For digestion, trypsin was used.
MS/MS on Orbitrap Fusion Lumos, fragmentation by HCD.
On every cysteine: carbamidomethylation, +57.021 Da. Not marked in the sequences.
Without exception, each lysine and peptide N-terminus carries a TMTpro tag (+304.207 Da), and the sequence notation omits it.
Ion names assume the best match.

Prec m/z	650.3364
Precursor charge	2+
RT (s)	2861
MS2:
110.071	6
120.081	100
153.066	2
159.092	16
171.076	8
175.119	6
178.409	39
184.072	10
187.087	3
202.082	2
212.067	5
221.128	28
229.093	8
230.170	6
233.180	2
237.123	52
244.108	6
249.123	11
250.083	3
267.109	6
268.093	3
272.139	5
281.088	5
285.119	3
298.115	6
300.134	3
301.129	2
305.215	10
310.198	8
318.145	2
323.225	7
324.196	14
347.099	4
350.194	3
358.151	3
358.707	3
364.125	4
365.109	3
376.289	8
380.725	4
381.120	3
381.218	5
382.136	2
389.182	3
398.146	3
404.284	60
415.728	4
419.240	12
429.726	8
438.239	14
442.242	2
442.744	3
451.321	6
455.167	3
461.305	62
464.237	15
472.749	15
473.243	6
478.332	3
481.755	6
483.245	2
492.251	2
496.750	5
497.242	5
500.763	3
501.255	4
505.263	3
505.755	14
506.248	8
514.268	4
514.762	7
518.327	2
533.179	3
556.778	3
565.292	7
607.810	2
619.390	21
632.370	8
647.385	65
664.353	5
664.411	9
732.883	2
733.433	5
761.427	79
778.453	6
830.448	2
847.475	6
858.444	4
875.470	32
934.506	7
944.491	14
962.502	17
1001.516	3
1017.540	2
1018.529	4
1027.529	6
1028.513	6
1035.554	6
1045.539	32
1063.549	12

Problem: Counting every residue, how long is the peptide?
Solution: Peptide length = 9 residues.

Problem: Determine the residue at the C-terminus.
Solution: A, alanine.

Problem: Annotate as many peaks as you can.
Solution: 120.08 immonium F, 761.43 b4, 647.39 b3, 461.31 b2, 404.28 b1, 237.12 y2, 1045.54 b7-H2O, 875.47 b5, 221.13 TF-CO internal, 619.39 a3, 962.50 b6, 159.09 immonium W, 944.49 b6-H2O, 1063.55 b7, 249.12 TF internal, 305.22 cleaved tag, 184.07 NS-H2O internal, 376.29 a1, 229.09 NN internal, 934.51 a6, 847.48 a5, 244.11 GW internal, 1035.55 a7, 733.43 a4, 858.44 b5-NH3, 358.15 GWN internal, 202.08 NS internal, 301.13 WN internal

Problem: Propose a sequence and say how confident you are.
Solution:
1. VGWNNSTFA - very strong

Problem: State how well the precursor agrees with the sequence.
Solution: The error is +0.2 ppm relative to the theoretical m/z of 650.3363.